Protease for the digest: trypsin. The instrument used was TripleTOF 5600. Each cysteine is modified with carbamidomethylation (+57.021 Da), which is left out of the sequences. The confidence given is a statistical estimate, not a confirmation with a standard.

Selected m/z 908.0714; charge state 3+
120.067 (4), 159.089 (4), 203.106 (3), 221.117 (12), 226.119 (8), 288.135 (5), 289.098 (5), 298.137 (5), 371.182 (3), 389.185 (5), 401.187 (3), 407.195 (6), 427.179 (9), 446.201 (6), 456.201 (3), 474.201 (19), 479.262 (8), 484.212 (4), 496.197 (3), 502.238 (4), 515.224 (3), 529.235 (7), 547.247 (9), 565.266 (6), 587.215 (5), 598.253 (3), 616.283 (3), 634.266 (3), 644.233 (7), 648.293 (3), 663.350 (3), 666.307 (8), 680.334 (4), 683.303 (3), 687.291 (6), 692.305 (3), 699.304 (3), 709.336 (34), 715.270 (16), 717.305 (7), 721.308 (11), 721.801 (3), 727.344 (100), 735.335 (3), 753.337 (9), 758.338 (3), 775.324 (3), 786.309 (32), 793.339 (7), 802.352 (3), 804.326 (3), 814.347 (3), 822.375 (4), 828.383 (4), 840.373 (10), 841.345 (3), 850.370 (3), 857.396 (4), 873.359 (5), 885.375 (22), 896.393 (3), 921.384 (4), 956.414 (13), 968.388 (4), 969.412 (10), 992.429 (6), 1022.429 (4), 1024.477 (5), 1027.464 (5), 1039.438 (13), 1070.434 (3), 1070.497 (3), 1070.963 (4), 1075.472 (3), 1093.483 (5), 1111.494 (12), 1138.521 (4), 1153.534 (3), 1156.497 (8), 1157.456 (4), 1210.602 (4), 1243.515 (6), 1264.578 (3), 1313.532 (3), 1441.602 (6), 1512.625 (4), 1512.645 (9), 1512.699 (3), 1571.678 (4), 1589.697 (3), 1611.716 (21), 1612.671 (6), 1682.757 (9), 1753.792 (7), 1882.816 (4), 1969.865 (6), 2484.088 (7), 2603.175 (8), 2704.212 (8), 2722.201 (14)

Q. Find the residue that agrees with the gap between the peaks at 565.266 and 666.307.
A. Here the gap is 101.041, a match for threonine (T) with its residue mass of 101.048.

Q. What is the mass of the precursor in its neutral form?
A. It comes to 2721.192 Da, via (m/z − 1.00728) × 3.

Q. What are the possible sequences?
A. M[Oxidation]TPQPGVPAEECGAAVAAESSTGTWTT
Conf.: very likely

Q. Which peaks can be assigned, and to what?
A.
ion	m/z
y1	120.067
immonium W	159.089
y2-H2O	203.106
y2	221.117
int. PQ	226.119
int. TW	288.135
int. CGA	289.098
y3-H2O	389.185
y3	407.195
int. PAEE	427.179
int. TGTW	446.201
b4	474.201
int. PQPGV	479.262
y5-H2O	547.247
y5	565.266
int. PAEEC	587.215
int. PAEECG	644.233
y6-H2O	648.293
b7-CH4SO	663.350
y6	666.307
b7-H2O	709.336
b7	727.344
y7-H2O	735.335
y7	753.337
y8-H2O	822.375
y8	840.373
y9	969.412
y10-H2O	1022.429
b10	1024.477
y11-H2O	1093.483
y11	1111.494
b11	1153.534
b12	1313.532
b14	1441.602
b15	1512.645
b16	1611.716
b17	1682.757
b18	1753.792
b19	1882.816
b20	1969.865
b25-H2O	2484.088
b26	2603.175
prec	2722.201